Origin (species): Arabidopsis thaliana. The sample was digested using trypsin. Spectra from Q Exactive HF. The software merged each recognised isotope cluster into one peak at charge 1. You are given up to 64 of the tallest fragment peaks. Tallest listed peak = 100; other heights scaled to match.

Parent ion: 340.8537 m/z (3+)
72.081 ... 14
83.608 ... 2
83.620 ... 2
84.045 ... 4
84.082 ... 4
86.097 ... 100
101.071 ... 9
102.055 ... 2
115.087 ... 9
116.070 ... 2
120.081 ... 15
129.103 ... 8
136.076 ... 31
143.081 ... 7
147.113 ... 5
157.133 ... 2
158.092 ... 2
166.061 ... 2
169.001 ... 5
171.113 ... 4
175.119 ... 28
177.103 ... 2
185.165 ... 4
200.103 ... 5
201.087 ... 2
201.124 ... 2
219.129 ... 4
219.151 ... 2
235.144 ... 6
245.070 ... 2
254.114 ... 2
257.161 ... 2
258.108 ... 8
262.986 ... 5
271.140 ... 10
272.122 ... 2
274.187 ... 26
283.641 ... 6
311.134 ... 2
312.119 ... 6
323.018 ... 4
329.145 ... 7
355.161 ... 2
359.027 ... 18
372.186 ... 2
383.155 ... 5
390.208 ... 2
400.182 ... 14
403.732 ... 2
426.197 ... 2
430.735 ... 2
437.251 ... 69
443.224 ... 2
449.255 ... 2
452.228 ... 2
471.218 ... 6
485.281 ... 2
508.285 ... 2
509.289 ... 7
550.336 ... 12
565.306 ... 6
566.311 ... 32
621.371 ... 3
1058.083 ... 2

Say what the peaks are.
ion	m/z
Imm-L/I	86.097
y3	437.251
Imm-Y	136.076
y1	175.119
y2	274.187
b4	400.182
Imm-V	72.081
y4	550.336
b3	271.140
Imm-Q	101.071
a2	115.087
QE internal	258.108
b2	143.081
AQE internal	329.145
b5	471.218
b4-NH3	383.155
AQ internal	200.103
y3 2+	219.129
Imm-E-H2O	84.045
y5	621.371
b3-NH3	254.114
y2-NH3	257.161
y7-H2O 2+	430.735
EA internal	201.087
y1-NH3	158.092
AQE-H2O internal	311.134
Imm-E	102.055
a5	443.224
a4	372.186

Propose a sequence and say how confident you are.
{"AAQEALYVR": "high, 99%"}

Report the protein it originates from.
Fructose-bisphosphate aldolase 8, cytosolic (FBA8, Q9LF98), residues 317 to 325; number of other genes with the same peptide: 3.

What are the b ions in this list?
b2, b3, b4 and b5.